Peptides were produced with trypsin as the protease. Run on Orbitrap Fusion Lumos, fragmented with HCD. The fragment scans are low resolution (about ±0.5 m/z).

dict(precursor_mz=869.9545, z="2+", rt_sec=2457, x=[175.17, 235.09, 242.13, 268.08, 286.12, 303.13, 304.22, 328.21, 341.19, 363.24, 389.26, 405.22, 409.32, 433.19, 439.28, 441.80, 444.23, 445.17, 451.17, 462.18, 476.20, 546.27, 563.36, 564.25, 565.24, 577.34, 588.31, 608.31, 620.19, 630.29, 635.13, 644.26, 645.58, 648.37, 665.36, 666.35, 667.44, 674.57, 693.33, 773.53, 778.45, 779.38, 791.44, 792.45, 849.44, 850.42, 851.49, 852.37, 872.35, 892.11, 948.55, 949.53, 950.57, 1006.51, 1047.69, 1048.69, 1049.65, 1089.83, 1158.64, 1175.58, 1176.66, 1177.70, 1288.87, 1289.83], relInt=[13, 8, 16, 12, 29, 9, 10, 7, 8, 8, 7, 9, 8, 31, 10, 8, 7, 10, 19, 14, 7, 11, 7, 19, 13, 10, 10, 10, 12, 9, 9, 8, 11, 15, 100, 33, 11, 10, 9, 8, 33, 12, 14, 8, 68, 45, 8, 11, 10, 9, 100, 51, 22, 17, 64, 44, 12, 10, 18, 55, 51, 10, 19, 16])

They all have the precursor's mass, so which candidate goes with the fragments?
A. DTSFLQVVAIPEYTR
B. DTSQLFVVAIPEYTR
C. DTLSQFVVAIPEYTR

DTSFLQVVAIPEYTR, labeled A. The number of matched b and y ions is 14 for A, 9 for B and 8 for C.

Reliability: high
Peak identities: 175.17 (y1), 286.12 (b3-H2O), 304.22 (b3), 433.19 (b4-H2O), 439.28 (y3), 451.17 (b4), 546.27 (b5-H2O), 564.25 (b5), 588.31 (y10²⁺), 648.37 (y5-NH3), 665.36 (y5), 666.35 (y5 isotope), 773.53 (b7-H2O), 778.45 (y6), 779.38 (y6 isotope), 791.44 (b7), 792.45 (b7 isotope), 849.44 (y7), 850.42 (y7 isotope), 948.55 (y8), 949.53 (y8 isotope), 1047.69 (y9), 1048.69 (y9 isotope), 1158.64 (y10-NH3), 1175.58 (y10), 1176.66 (y10 isotope), 1288.87 (y11), 1289.83 (y11 isotope)